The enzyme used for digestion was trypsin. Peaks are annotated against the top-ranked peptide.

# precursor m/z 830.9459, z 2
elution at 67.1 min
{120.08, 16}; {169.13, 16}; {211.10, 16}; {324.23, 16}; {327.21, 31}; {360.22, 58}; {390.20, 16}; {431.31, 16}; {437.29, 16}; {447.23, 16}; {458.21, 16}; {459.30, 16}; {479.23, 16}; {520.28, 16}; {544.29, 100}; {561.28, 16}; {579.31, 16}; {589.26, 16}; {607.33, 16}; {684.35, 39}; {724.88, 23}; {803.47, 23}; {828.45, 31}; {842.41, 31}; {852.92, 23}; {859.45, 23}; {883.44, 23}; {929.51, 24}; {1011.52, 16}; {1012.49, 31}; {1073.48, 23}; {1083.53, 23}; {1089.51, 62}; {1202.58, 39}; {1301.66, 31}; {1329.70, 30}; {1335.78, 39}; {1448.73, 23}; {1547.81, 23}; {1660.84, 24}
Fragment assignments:
447.23: y3 +WNK
544.29: y4 +P
1089.51: y9
1202.58: y10 +L
1301.66: y11 +V
1448.73: y12 +F
724.88: y12++
1547.81: y13 +V
360.22: b3 +IVF
459.30: b4 +V
120.08: imm(F)
Shortlist:
1) IVFVLC(+57.02)SALNPWNK - 99%
Elemental formula: C78H121N19O19S
Error: -2.1 ppm
Bonds covered: 7 of 13
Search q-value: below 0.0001
Measured neutral mass: 1659.877 Da
Stretches of unproven order: C6-N10, W12-K14